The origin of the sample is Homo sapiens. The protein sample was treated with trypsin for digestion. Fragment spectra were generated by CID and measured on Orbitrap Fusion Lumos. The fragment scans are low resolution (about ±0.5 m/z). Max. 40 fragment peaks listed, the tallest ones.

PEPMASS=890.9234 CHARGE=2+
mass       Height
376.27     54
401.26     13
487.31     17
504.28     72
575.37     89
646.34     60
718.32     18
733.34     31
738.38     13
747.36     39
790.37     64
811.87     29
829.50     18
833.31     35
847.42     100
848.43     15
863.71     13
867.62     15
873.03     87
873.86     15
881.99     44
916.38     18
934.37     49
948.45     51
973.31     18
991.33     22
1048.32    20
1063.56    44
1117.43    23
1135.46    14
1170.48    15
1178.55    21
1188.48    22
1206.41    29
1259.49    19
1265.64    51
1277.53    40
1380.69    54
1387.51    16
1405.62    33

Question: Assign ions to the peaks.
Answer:
* 376.27 = y(1)
* 401.26 = b(4)
* 487.31 = y(2)-NH3
* 504.28 = y(2)
* 575.37 = y(3)
* 646.34 = y(4)
* 718.32 = b(7)
* 733.34 = y(5)
* 738.38 = y(13)-H2O++
* 747.36 = y(13)++
* 790.37 = y(6)
* 811.87 = y(14)++
* 829.50 = y(7)-H2O
* 833.31 = b(8)
* 847.42 = y(7)
* 848.43 = y(7) 13C
* 881.99 = p-H2O++
* 916.38 = b(9)-H2O
* 934.37 = b(9)
* 948.45 = y(8)
* 973.31 = b(10)-H2O
* 991.33 = b(10)
* 1048.32 = b(11)
* 1063.56 = y(9)
* 1117.43 = b(12)-H2O
* 1135.46 = b(12)
* 1178.55 = y(10)
* 1188.48 = b(13)-H2O
* 1206.41 = b(13)
* 1259.49 = b(14)-H2O
* 1265.64 = y(11)
* 1277.53 = b(14)
* 1380.69 = y(12)
* 1387.51 = b(15)-H2O
* 1405.62 = b(15)

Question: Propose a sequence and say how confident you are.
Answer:
1. SAEIDSDDTGGSAAQK(+229.16) (firm)

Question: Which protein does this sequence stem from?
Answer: Kinesin-1 heavy chain (KIF5B, P33176), residues 814 to 829.